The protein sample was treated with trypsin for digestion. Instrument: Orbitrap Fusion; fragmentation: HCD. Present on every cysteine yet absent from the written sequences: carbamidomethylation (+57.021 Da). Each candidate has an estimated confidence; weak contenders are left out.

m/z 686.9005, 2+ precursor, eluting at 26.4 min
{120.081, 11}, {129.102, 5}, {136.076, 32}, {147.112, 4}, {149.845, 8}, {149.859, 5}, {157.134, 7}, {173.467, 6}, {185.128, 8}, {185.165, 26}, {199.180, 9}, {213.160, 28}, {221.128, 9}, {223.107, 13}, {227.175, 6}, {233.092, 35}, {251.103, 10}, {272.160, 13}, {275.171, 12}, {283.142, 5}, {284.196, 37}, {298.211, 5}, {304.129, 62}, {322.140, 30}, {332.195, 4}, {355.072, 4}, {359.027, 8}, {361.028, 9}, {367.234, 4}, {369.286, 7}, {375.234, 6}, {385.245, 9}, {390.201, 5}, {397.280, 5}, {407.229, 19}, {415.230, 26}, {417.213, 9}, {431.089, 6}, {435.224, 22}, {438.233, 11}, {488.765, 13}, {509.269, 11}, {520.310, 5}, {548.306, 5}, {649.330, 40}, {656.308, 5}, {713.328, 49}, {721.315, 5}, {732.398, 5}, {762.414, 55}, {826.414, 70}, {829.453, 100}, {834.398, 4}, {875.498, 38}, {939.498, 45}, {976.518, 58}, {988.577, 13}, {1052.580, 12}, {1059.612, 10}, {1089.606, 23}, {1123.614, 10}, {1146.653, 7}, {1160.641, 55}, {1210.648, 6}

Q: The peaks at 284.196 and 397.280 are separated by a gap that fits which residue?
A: gap=113.084; residue=leucine or isoleucine (L/I); residue mass=113.084

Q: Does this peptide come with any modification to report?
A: The answer is yes: a diglycine remnant of ubiquitin on K7.

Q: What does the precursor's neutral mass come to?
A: That works out to 1371.786 Da: (m/z − 1.00728) × 2.

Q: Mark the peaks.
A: 375.234 (y(3)), 732.398 (y(5)), 829.453 (y(6)), 415.230 (y(6)++), 976.518 (y(7)), 488.765 (y(7)++), 1089.606 (y(8)), 1160.641 (y(9)), 213.160 (b(2)), 284.196 (b(3)), 397.280 (b(4)), 185.165 (a(2)), 369.286 (a(4)), 332.195 (internal-ALF), 120.081 (F immonium)

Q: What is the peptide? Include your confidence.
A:
#1 IVALFPK[+114.0429]DISR (99%)
Another precursor seems to contribute: YSALIIGM[+15.9949]AYGAK (2+, m/z 687.36): 147.112 (y(1)), 251.103 (b(2)), 275.171 (y(3)), 322.140 (b(3)), 435.224 (b(4)), 438.233 (y(4)), 509.269 (y(5)), 548.306 (b(5)), 656.308 (y(6)), 713.328 (y(7)), 826.414 (y(8)), 939.498 (y(9)), 1052.580 (y(10)), 1123.614 (y(11)), 1210.648 (y(12))